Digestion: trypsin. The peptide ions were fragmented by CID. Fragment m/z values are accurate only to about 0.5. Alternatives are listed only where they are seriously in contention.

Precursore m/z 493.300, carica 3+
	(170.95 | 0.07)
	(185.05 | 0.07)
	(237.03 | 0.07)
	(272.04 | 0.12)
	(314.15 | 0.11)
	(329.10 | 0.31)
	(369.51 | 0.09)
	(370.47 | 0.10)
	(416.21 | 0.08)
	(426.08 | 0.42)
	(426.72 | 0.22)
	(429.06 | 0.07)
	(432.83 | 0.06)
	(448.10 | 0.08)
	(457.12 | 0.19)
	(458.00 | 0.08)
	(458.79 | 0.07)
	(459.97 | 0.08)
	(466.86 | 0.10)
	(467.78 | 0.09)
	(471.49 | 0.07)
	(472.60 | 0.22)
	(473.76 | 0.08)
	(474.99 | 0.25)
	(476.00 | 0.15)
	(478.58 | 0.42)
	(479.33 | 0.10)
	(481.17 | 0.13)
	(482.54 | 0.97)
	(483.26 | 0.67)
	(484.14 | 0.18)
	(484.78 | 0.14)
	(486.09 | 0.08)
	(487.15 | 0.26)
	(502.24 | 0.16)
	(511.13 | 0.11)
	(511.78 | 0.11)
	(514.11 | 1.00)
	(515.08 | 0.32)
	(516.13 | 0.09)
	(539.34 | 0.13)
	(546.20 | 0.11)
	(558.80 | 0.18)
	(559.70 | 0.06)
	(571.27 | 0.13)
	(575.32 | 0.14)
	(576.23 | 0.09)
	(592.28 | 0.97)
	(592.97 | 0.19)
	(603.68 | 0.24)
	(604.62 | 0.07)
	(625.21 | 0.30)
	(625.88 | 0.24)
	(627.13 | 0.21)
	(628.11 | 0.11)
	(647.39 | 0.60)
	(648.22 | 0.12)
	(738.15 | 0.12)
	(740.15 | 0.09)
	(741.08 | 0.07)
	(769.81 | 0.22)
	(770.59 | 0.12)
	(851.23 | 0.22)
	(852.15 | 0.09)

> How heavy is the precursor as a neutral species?
Neutral mass = 3 × (m/z − 1.00728) = 1476.878 Da.

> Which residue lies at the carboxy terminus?
Arginine (R).

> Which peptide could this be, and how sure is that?
ALAAVQALLLGQGPR
P(correct): 99%
Could also be: none

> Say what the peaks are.
514.11 y5 | 482.54 b10^2+ | 647.39 y13^2+ | 426.08 b5 or b9^2+ | 515.08 y5 isotope | 329.10 y3 | 625.21 b7 | 603.68 b13^2+ | 457.12 y4 | 575.32 b12^2+ | 272.04 y2 | 511.13 b11^2+ | 314.15 y6^2+ | 370.47 y7^2+ | 369.51 b8^2+ | 740.15 y7 | 185.05 b2